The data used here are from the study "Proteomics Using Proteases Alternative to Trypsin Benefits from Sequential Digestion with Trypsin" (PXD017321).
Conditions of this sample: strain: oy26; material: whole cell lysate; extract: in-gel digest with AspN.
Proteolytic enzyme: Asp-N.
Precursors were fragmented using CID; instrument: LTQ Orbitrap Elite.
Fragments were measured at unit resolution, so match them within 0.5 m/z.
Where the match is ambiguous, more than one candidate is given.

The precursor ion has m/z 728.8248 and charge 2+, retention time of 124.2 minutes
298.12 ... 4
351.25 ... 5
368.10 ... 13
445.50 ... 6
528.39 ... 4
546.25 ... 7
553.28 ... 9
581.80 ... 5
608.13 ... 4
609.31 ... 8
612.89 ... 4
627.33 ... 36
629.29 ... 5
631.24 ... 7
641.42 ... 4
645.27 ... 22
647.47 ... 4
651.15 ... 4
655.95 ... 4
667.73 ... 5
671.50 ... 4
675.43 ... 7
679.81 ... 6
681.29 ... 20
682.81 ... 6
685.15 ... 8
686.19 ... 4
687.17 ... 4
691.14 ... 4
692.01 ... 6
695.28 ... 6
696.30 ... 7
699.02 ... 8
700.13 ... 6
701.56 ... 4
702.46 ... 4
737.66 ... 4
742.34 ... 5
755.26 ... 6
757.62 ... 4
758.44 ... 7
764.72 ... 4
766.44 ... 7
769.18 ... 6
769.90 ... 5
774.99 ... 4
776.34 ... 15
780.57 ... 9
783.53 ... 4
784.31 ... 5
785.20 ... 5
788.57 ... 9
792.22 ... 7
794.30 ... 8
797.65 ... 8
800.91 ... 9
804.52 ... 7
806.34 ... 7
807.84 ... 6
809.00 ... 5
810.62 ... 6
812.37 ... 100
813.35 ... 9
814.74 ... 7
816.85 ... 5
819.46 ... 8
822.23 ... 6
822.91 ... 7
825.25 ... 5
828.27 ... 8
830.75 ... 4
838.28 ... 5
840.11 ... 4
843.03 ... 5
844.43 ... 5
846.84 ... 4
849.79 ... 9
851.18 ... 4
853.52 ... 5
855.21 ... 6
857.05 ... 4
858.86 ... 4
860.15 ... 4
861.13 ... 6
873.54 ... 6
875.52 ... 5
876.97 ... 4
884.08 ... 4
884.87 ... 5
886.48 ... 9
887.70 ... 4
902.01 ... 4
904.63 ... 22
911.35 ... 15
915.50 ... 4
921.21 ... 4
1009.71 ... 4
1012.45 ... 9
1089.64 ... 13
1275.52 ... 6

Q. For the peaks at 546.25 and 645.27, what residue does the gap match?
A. The spacing of 99.02 matches valine (V), whose residue mass is 99.07.

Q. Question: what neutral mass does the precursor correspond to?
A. 1455.635 Da, where the mass equals 2 times (m/z − 1.00728).

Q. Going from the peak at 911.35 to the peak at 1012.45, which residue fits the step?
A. Gap 101.10: threonine (T), residue mass 101.05.

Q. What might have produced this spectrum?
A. DSIETVMQGQWY
Certainty: 99%

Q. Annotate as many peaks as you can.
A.
ion	m/z
y2	368.10
y4	553.28
y5	681.29
y6	812.37
y7	911.35
y8	1012.45
b5	546.25
b6	645.27
b7	776.34
b10	1089.64
b11	1275.52
b3-H2O	298.12
b6-H2O	627.33
b8-H2O	886.48
y6 iso1	813.35

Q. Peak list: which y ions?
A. y2, y4, y5, y6, y7 and y8.

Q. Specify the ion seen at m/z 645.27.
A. The peak at m/z 645.27 is the ion b6, which here means the first 6 residues (DSIETV), charge 1+.